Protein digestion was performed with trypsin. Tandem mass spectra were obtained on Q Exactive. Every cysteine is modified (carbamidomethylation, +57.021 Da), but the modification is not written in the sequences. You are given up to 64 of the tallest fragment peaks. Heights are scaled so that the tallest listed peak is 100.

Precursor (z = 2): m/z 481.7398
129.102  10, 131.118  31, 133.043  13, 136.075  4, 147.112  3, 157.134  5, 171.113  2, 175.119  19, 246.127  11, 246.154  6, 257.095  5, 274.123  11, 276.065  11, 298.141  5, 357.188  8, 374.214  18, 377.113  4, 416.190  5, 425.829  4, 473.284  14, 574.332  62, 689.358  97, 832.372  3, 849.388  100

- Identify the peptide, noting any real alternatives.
  ICDTVQAR - 99%

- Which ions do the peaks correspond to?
  immonium C(cam) 133.04 | y1+ 175.12 | a2+ 246.13 | y2+ 246.15 | b2+ 274.12 | CD internal 276.07 | y3-NH3+ 357.19 | y3+ 374.21 | CDT internal 377.11 | y7-H2O++ 416.19 | y4+ 473.28 | y5+ 574.33 | y6+ 689.36 | y7-NH3+ 832.37 | y7+ 849.39

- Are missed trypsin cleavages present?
  Count: 0.

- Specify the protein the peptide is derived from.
  Pyrophosphate--fructose 6-phosphate 1-phosphotransferase subunit alpha (LOC101246811, A0A3Q7JDF2), residues 305 to 312.

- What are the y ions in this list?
  y1, y2, y3, y4, y5, y6 and y7.

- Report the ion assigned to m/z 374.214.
  At m/z 374.214: y3+, corresponding to the last 3 residues (QAR), charge 1+.